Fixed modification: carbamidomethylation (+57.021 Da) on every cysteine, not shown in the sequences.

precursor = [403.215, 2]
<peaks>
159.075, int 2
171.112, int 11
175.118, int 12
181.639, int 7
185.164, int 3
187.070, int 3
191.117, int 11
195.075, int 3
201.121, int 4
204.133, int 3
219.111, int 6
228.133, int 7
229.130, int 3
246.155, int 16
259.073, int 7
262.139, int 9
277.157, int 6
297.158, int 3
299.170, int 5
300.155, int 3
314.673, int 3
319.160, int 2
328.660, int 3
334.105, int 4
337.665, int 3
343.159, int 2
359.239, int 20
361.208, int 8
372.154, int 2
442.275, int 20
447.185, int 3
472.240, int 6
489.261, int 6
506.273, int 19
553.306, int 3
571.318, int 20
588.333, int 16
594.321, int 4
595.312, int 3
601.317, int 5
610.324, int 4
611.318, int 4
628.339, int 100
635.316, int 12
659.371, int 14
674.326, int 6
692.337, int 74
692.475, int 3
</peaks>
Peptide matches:
- LGEM[Oxidation]IAR | 99%
Mods: oxidation on M4; Formula: C33H60N10O11S; Calculated monoisotopic mass: 804.4164 Da; Bonds covered: 6 of 6; Protein: V-type proton ATPase subunit a, vacuolar isoform (VPH1, P32563); Position in protein: 353-359; Neutral mass: 804.415 Da; Residues the ladder does not order: none
Labelled peaks: 628.339 (y6-CH4SO), 692.337 (y6), 442.275 (y4-CH4SO), 571.318 (y5-CH4SO), 359.239 (y3), 506.273 (y4), 246.155 (y2), 635.316 (y5), 175.118 (y1), 171.112 (b2), 674.326 (y6-H2O), 334.105 (internal GEM[Oxidation]), 229.130 (y2-NH3), 300.155 (b3), 337.665 (y6-H2O++), 447.185 (b4)
Probable second peptide in the scan: FAVQVDK/2 at m/z 403.72, with 219.111 (b2), 262.139 (y2), 361.208 (y3), 489.261 (y4), 588.333 (y5), 659.371 (y6)

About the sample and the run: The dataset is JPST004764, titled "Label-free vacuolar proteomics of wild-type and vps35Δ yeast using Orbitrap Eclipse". The analysed material came from Saccharomyces cerevisiae. Vacuole isolation from stationary-phase cells; digestion with the Preomics iST kit; label-free DDA on an Orbitrap Eclipse with FAIMS (-45/-65 V); Proteome Discoverer search against UniProt yeast, 1% FDR. Conditions of this sample: strain: BY4741; material: isolated vacuoles; genotype: vps35 deletion; time: stationary phase. Cleaved with trypsin. Fragmentation was carried out by HCD, with Orbitrap Eclipse as the instrument.